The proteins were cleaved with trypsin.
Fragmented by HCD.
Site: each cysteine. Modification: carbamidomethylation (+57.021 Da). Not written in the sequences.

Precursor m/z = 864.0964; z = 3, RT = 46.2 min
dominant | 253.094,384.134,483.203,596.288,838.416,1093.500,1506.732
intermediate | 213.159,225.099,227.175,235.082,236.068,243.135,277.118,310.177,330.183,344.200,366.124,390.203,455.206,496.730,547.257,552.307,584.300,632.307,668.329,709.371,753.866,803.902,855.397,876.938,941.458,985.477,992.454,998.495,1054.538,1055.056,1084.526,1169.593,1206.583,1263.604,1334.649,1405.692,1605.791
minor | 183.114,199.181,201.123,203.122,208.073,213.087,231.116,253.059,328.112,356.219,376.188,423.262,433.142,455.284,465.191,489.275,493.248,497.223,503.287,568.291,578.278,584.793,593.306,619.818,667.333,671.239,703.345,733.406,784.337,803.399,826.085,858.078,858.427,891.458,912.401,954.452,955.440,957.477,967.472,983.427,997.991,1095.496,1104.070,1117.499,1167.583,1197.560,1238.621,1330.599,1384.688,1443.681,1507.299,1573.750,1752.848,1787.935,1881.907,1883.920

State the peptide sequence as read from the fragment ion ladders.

A neutral mass of 2589.267 Da follows from the precursor at m/z 864.0964 with charge 3+.

The y-ion series, read from the C-terminus, with a start of 19.018 (water plus a proton):
y2 310.177: +291.159 = a gap that could be K + Y
y3 423.262: +113.085 = L/I
y4 552.307: +129.045 = E
y5 667.333: +115.026 = D
y7 855.397: +188.064 = a gap that could be G + M, or S + T
y8 992.454: +137.057 = H
y9 1093.500: +101.046 = T
y10 1206.583: +113.083 = L/I
y11 1263.604: +57.021 = G
y12 1334.649: +71.045 = A
y13 1405.692: +71.043 = A
y14 1506.732: +101.040 = T
y15 1605.791: +99.059 = V
y16 1752.848: +147.057 = F
y17 1881.907: +129.059 = E
Remainder from the last y ion to MH+: 708.37 = a gap, left open

b ions: N-terminus first, starting mass one proton (1.007):
b2 253.094: +252.087 = a gap that could be D + H
b3 384.134: +131.040 = M
b4 483.203: +99.069 = V
b5 596.288: +113.085 = L/I
b6 709.371: +113.083 = L/I
b7 838.416: +129.045 = E
b8 985.477: +147.061 = F
b 1384.688: +399.211 = a gap, left open

Putting the steps together: [252.087 Da]MVLLEFVTAAGLTH[188.064 Da]DEL[291.159 Da]. This is not a full sequence. I and L are not distinguished.

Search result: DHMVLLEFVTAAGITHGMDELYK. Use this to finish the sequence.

The gap of 252.087 is DH, calculated 252.086.
The gap of 188.064 is GM, calculated 188.062.
The gap of 291.159 is YK, calculated 291.158.
The peptide's calculated mass is 2589.261 Da.

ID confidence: 99%
Peak labels:
- 253.094: b2
- 384.134: b3
- 483.203: b4
- 838.416: b7
- 1093.500: y9
- 1506.732: y14
- 596.288: b5
- 1263.604: y11
- 1334.649: y12
- 855.397: y7
- 992.454: y8
- 1405.692: y13
- 310.177: y2
- 709.371: b6
- 225.099: a2
- 985.477: b8
- 1084.526: b20++
- 753.866: y14++
- 366.124: b3-H2O
- 1054.538: y19++
- 1605.791: y15
- 547.257: y9++
- 552.307: y4
- 941.458: y17++
- 235.082: b2-H2O
- 632.307: y11++
- 243.135: internal LE
- 1206.583: y10
- 998.495: y18++ isotope
- 1169.593: y21++
- 390.203: internal LEF
- 876.938: y16++
- 344.200: internal MVL
- 584.300: b10-H2O++
- 803.902: y15++ isotope
- 496.730: y8++
- 213.159: internal VL
- 455.206: a4
- 277.118: internal EF
- 227.175: internal LL
- 199.181: internal LL-CO
- 1752.848: y16
- 1104.070: y20++
- 593.306: b10++
- 803.399: y15++
- 203.122: internal MV-CO
- 997.991: y18++
- 423.262: y3
- 231.116: internal MV
- 703.345: y13++
- 619.818: b11-H2O++
- 376.188: internal EFV
- 667.333: y5
- 1881.907: y17
- 356.219: internal LLE
- 465.191: b4-H2O
- 503.287: internal LLEF
- 1167.583: b10-H2O
- 858.427: prec-NH3+++
- 489.275: internal LEFV
- 1384.688: b13
- 967.472: b8-H2O
- 201.123: internal VT
- 578.278: b5-H2O
- 858.078: prec-H2O+++
- 455.284: internal VLLE
- 493.248: b8++
- 568.291: a5
- 1238.621: b11-H2O
- 183.114: internal VT-H2O
- 433.142: internal GMDE